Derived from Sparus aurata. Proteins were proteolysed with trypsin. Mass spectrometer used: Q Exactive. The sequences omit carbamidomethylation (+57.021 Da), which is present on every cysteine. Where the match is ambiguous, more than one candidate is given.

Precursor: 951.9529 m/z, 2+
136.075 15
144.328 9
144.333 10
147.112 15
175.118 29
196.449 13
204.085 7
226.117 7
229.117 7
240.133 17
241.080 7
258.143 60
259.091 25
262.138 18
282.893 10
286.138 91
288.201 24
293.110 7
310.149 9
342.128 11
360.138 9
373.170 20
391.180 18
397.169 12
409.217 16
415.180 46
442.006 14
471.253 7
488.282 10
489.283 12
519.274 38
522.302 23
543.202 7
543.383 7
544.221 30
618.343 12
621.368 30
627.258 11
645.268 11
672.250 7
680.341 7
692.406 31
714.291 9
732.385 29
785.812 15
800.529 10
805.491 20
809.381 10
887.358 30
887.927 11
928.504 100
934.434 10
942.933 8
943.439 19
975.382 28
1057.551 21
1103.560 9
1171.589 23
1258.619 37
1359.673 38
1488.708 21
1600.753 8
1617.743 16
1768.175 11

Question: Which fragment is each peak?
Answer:
y_1+ 147.112
internal-VE 229.117
internal-EE-H2O 241.080
a_3+ 258.143
internal-EE 259.091
y_2+ 262.138
b_3+ 286.138
internal-EET-H2O 342.128
internal-EET 360.138
y_3-H2O+ 373.170
y_3+ 391.180
b_4-H2O+ 397.169
b_4+ 415.180
internal-NVKE 471.253
y_4+ 519.274
b_5+ 544.221
y_5+ 618.343
b_6-H2O+ 627.258
b_6+ 645.268
y_12++ 680.341
b_7-H2O+ 714.291
y_6+ 732.385
y_14++ 809.381
y_8+ 928.504
prec-H2O++ 942.933
prec-NH3++ 943.439
b_9+ 975.382
y_9+ 1057.551
y_10+ 1171.589
y_11+ 1258.619
y_12+ 1359.673
y_13+ 1488.708
y_14+ 1617.743

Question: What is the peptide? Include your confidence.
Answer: [+42.0106]-SGVEETSNEPVNVKEDK
Assignment confidence: 99%